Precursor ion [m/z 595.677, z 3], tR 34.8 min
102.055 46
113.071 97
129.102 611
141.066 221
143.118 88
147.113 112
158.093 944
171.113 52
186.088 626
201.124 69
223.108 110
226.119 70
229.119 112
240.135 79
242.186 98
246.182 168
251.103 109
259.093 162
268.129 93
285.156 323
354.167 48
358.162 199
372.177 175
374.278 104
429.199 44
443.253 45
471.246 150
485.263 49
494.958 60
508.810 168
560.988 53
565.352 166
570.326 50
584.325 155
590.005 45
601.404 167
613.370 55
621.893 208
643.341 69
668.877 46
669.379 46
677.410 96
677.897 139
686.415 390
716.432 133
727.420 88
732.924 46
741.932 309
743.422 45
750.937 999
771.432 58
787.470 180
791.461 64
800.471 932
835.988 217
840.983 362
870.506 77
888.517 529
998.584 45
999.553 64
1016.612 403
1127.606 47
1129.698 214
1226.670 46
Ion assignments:
147.113  y1
246.182  y2
374.278  y3
601.404  y5
716.432  y6
787.470  y7
888.517  y8
1016.612  y9
508.810  y9^2+
1129.698  y10
565.352  y10^2+
621.893  y11^2+
686.415  y12^2+
750.937  y13^2+
800.471  y14^2+
835.988  y15^2+
186.088  b2
285.156  b3
129.102  y1-H2O
870.506  y8-H2O
677.410  y12-H2O^2+
677.897  y12-NH3^2+
741.932  y13-H2O^2+
791.461  y14-H2O^2+
268.129  b3-NH3
158.093  a2
590.005  precursor-NH3^3+
143.118  int AV-CO
171.113  int AV
201.124  int VE-CO
229.119  int VE
242.186  int IK
259.093  int EE
354.167  int EEI-H2O
358.162  int VEE
372.177  int EEI
429.199  int AVEE
471.246  int VEEI
485.263  int EEII
102.055  imm. E
Best candidate: NAVEEIIKTADNLKVK (99%)
Formula: C78H137N21O26
Matched intensity: 82%
Backbone bonds with an ion: 14 of 15
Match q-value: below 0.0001
Source protein: Threonine--tRNA ligase (thrS, Q6M057)
Protein's organism: Methanococcus maripaludis
Order not shown by the fragments: N12-L13

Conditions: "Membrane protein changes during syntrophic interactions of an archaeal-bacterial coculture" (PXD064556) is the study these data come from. Species listed for the study: Nitratidesulfovibrio vulgaris str. Hildenborough and Methanococcus maripaludis S2. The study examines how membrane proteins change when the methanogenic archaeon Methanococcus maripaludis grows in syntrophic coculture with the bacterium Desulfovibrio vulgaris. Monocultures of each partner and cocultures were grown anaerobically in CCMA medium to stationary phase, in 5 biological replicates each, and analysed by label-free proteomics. Recorded for this sample: treatment: monoculture; material: whole cells; medium: CCMA medium, anaerobic, 37 °C; time: stationary phase. The digesting enzyme was trypsin. The instrument was Orbitrap Exploris 480, and the fragmentation method was HCD.